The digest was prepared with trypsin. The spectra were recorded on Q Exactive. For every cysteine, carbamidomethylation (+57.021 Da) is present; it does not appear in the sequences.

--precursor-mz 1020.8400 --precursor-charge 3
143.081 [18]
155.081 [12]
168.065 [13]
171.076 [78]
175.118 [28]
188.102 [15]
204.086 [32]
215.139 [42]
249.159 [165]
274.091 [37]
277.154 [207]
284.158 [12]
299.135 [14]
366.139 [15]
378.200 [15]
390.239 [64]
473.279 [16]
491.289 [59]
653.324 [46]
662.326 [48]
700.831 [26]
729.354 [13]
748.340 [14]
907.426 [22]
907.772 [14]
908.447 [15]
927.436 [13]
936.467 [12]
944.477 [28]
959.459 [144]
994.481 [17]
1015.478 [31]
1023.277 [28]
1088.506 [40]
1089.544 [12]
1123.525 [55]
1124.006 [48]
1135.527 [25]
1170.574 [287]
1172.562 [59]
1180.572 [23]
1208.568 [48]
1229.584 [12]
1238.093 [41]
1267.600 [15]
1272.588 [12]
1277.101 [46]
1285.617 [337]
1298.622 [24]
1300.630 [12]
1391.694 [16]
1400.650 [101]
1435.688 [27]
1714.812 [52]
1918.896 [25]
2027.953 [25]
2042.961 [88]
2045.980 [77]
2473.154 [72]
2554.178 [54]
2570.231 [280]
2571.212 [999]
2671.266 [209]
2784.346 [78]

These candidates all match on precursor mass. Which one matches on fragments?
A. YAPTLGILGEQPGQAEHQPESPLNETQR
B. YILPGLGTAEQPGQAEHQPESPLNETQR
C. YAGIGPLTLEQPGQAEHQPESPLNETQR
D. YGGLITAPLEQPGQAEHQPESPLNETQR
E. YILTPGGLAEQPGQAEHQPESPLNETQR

Option E, YILTPGGLAEQPGQAEHQPESPLNETQR. b and y ions with a match: 9 for A, 13 for B, 8 for C, 8 for D and 18 for E.

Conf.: secure, 99%
Matched peaks:
175.118,y1
944.477,y8
1170.574,y10
1298.622,y11
1435.688,y12
959.459,y17^2
2045.980,y18
1123.525,y20^2
1208.568,y22^2
2473.154,y23
2570.231,y24
1285.617,y24^2
2671.266,y25
2784.346,y26
277.154,b2
390.239,b3
491.289,b4
994.481,b19^2
927.436,y8-17
2027.953,y18-18
1277.101,y24-17^2
473.279,b4-18
249.159,a2
155.081,int(PG)
215.139,int(LT)